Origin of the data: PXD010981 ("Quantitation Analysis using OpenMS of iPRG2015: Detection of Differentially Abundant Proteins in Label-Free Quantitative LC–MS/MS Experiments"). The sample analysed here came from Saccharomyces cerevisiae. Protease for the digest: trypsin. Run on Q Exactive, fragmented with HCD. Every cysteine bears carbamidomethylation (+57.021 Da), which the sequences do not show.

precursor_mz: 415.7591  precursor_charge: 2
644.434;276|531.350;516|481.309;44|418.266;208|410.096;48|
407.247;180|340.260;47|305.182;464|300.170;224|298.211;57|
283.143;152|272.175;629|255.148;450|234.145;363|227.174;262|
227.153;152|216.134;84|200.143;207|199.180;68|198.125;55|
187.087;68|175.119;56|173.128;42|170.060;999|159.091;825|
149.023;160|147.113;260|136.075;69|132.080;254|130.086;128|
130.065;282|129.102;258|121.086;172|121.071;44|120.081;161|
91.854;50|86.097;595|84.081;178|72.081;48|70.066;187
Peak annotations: {"147.113": "y1", "234.145": "y2", "305.182": "y3", "418.266": "y4", "531.350": "y5", "644.434": "y6", "300.170": "b2", "129.102": "y1-H2O", "130.086": "y1-NH3", "216.134": "y2-H2O", "272.175": "a2", "407.247": "precursor-NH3^2+", "199.180": "LL-CO internal", "227.174": "LL internal", "298.211": "LIA internal", "340.260": "LLI internal", "84.081": "imm(K-NH3)", "86.097": "imm(L/I)", "159.091": "imm(W)"}
Assignment: WLLIASK (confident)
PTMs: none | Calculated mass: 829.5062 Da | Cleavages seen: 6 of 6 | Protein match: Factor arrest protein 8 (FAR8, Q05040) | Position in protein: 300-306 | Taxon: Saccharomyces cerevisiae | Neutral mass: 829.504 Da